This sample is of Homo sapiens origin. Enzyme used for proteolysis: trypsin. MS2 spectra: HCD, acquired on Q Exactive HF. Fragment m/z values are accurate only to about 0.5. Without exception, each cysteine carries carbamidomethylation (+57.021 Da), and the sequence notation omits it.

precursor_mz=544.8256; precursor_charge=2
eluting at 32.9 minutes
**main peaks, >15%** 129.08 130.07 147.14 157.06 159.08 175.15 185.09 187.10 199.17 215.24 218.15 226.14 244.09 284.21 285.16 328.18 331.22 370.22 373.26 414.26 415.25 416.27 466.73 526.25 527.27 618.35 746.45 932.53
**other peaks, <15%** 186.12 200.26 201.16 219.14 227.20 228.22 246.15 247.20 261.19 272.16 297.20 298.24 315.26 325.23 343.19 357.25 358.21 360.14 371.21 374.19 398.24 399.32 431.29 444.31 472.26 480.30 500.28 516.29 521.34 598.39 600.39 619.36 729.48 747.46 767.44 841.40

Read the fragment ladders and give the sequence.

For precursor m/z 544.8256 and charge 2+: neutral mass 1087.637 Da.

Reading the y ions from the C-terminus, with water plus a proton (19.018) as the start:
y1 147.14: +128.12 = K/Q
y2 246.15: +99.01 = V
y3 374.19: +128.04 = K/Q
y4 521.34: +147.15 = F
y5 618.35: +97.01 = P
y6 746.45: +128.10 = K/Q
y(n) 932.53: +186.08 = perhaps W, or A + D, or E + G, or S + V (order unknown)
Between the last y ion and the whole peptide (MH+): 156.11 = perhaps R, or G + V (order unknown)

b ions read from the N-terminal end; the starting point is a proton (1.007):
b(n) 157.06: +156.05 = perhaps R, or G + V (order unknown)
b(n) 244.09: +87.03 = S
b(n) 343.19: +99.10 = V

What the steps support is [156.05]SV(K/Q)PF(K/Q)V(K/Q); they leave the rest open.

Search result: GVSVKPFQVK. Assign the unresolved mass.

156.05 = GV (calculated 156.090)
Total: 1087.639 Da calculated, 1087.637 Da from the precursor.

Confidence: 0.99
Assigned peaks: 129.08 = a(2); 618.35 = y(5); 147.14 = y(1); 746.45 = y(6); 157.06 = b(2); 226.14 = b(3)-H2O; 932.53 = y(8); 466.73 = y(8)^2+; 244.09 = b(3); 246.15 = y(2); 374.19 = y(3); 357.25 = y(3)-NH3; 325.23 = b(4)-H2O; 516.29 = y(9)^2+; 619.36 = y(5) 13C; 521.34 = y(4); 747.46 = y(6) 13C; 315.26 = a(4); 343.19 = b(4)